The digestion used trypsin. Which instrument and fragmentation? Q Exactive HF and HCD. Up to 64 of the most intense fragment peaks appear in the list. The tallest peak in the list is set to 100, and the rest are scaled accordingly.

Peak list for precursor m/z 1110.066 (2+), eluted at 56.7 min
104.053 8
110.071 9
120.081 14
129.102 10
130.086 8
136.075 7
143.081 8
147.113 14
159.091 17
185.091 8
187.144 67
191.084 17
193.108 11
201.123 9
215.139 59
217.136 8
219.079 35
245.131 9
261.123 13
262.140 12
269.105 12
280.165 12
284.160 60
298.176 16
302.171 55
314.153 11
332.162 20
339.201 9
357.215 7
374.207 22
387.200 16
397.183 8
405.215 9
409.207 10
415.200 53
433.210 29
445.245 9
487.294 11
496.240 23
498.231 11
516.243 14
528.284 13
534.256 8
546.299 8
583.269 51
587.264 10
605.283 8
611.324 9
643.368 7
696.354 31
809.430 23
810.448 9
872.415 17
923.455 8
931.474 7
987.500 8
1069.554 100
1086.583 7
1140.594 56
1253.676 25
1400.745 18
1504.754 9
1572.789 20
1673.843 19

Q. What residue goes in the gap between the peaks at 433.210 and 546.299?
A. Gap 113.089: leucine or isoleucine (L/I), residue mass 113.084.

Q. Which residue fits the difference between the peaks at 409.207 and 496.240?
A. The gap is 87.033, which matches serine (S), residue mass 87.032.

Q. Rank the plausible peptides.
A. TISMLTGDFLAPYLLSSFDK
Confidence in the match: 99%

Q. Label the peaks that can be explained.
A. 147.113 = y1 +K, 262.140 = y2 +D, 409.207 = y3 +F, 496.240 = y4 +S, 583.269 = y5 +S, 696.354 = y6 +L, 1069.554 = y9 +PYL, 1140.594 = y10 +A, 1253.676 = y11 +L, 1400.745 = y12 +F, 1572.789 = y14 +GD, 1673.843 = y15 +T, 215.139 = b2 +TI, 302.171 = b3 +S, 433.210 = b4 +M, 546.299 = b5 +L, 129.102 = y1-H2O, 130.086 = y1-NH3, 284.160 = b3-H2O, 415.200 = b4-H2O, 528.284 = b5-H2O, 187.144 = a2, 405.215 = a4, 191.084 = int(SM-CO), 201.123 = int(IS), 217.136 = int(ML-CO), 219.079 = int(SM), 245.131 = int(ML), 261.123 = int(PY), 314.153 = int(ISM-H2O), 332.162 = int(ISM), 374.207 = int(PYL), 445.245 = int(ISML), 487.294 = int(PYLL), 104.053 = immonium M, 120.081 = immonium F, 136.075 = immonium Y

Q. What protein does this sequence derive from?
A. EF-hand domain-containing protein (PCOR1329_LOCUS59897, A0ABN9VRX5, Prorocentrum cordatum), residues 55 to 74.